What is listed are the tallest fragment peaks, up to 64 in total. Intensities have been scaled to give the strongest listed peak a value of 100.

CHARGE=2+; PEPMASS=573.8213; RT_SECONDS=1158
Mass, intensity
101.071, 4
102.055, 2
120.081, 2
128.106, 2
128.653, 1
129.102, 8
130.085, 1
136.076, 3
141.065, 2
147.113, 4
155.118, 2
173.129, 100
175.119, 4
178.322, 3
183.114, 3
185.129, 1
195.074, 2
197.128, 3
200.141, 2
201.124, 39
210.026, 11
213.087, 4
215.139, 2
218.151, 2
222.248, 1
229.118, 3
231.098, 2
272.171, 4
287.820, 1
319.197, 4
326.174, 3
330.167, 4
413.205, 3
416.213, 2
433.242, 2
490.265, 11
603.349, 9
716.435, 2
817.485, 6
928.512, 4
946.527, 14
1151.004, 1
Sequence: TVETLLGNTAK
Assignment confidence: high, 99%
Theoretical neutral mass: 1145.6292 Da
Mass error: -1.0 ppm
Matched intensity: 83%
Bond coverage: 9 of 10
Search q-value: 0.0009
Measured neutral mass: 1145.628 Da
Peak identities:
y1: 147.113
y2: 218.151
y3: 319.197
y4: 433.242
y5: 490.265
y6: 603.349
y7: 716.435
y8: 817.485
y9: 946.527
b2: 201.124
b3: 330.167
y1-H2O: 129.102
y1-NH3: 130.085
y2-H2O: 200.141
y4-NH3: 416.213
y9-H2O: 928.512
b2-H2O: 183.114
b4-H2O: 413.205
a2: 173.129
internal TL-H2O: 197.128
internal ET-H2O: 213.087
internal TL: 215.139
internal VE: 229.118
internal ET: 231.098
immonium E: 102.055

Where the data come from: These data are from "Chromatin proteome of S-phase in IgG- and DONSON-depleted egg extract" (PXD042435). Species of origin: Xenopus laevis. The sample: material: egg extract replicating chromatin; fraction: band 08. Digested with trypsin. What were the spectra measured on? Orbitrap Fusion Lumos.